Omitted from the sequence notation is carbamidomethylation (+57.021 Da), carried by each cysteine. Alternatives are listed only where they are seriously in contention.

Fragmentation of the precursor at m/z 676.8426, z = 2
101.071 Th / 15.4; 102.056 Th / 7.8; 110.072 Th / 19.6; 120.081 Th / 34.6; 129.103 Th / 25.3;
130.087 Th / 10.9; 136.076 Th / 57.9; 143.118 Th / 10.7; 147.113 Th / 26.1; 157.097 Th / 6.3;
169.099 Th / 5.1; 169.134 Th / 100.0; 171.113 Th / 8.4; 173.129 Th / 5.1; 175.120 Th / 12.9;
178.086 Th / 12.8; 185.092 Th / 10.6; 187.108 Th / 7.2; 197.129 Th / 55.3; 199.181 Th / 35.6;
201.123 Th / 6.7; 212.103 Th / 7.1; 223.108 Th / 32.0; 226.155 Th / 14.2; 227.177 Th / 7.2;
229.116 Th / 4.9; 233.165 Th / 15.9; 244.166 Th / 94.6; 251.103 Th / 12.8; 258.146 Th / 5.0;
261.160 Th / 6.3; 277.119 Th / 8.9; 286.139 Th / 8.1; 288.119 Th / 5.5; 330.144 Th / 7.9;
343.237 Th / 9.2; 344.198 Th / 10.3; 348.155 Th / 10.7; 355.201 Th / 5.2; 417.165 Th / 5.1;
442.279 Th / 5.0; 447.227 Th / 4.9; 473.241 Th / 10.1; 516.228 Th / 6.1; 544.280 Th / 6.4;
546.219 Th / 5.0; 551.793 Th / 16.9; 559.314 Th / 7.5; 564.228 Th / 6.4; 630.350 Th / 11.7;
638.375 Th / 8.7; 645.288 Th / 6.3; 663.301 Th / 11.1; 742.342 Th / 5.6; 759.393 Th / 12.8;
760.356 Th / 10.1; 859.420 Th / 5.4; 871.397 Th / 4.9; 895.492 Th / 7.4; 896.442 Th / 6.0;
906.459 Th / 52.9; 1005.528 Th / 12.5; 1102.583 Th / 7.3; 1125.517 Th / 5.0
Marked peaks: y1 +K at 147.113 | y2 +P at 244.166 | y3 +V at 343.237 | y5 +SE at 559.314 | y6 +A at 630.350 | y7 +E at 759.393 | y8 +F at 906.459 | y9 +V at 1005.528 | y10 +P at 1102.583 | y10^2+ at 551.793 | b2 +YS at 251.103 | b3 +P at 348.155 | b4 +V at 447.227 | y1-H2O at 129.103 | y1-NH3 at 130.087 | y2-H2O at 226.155 | b3-H2O at 330.144 | a2 at 223.108 | internal-SP-CO at 157.097 | internal-PV-CO at 169.134 | internal-SP at 185.092 | internal-PV at 197.129 | internal-FE at 277.119 | internal-EAS at 288.119 | internal-PVF at 344.198 | internal-EASE at 417.165 | internal-PVFE at 473.241 | internal-PVFEA at 544.280 | imm. E at 102.056 | imm. F at 120.081 | imm. Y at 136.076
Call: YSPVFEASEVPK - very strong
PTMs: none
Formula: C63H93N13O20
Precursor mass error: +3.4 ppm
Intensity explained: 70%
Bonds covered: 9 of 11
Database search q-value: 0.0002
From protein: A-to-I RNA editing regulator adr-1 (adr-1, Q9U3D6)
Location: 326-337
Taxon: Caenorhabditis elegans
Precursor neutral mass: 1351.671 Da
Order taken from the database: Y1-S2, S8-E9

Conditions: Species listed for the study: Caenorhabditis elegans and Homo sapiens. The protease used was trypsin. Setup: Q Exactive HF, HCD.